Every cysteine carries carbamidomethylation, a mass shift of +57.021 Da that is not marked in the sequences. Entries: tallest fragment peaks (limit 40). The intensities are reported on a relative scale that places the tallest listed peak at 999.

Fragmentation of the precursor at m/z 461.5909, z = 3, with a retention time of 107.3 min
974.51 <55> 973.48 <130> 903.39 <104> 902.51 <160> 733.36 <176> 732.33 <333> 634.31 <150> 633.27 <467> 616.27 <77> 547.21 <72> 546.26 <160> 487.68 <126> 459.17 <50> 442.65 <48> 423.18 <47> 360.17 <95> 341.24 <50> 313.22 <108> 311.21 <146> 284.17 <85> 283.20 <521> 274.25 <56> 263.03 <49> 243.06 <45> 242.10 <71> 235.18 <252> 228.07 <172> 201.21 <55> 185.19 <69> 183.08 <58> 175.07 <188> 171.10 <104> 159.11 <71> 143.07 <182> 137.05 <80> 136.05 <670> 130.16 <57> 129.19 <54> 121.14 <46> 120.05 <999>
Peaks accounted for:
  175.07 y(1) +R
  360.17 y(3) +GK
  546.26 y(4) +W
  633.27 y(5) +S
  732.33 y(6) +V
  423.18 y(7)^2 +L
  902.51 y(8) +G
  973.48 y(9) +A
  487.68 y(9)^2
  311.21 b(2) +FY
  616.27 y(5)-NH3
  283.20 a(2)
  120.05 Imm-F
  136.05 Imm-Y
  159.11 Imm-W
  547.21 y(4) M+1
  634.31 y(5) M+1
  733.36 y(6) M+1
  903.39 y(8) M+1
  974.51 y(9) M+1
Assignment: FYVAGLVSWGKR [very high, 99%]
Mods: none
Formula: C67H99N17O15
Calculated monoisotopic mass: 1381.7507 Da
Bonds covered: 9 of 11
Species: Mus musculus
Residues whose order the peaks leave open: F1-Y2, G10-K11

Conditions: The sample was sourced from Mus musculus. The peptides come from proteins digested with trypsin. The fragment scans are low resolution (about ±0.5 m/z).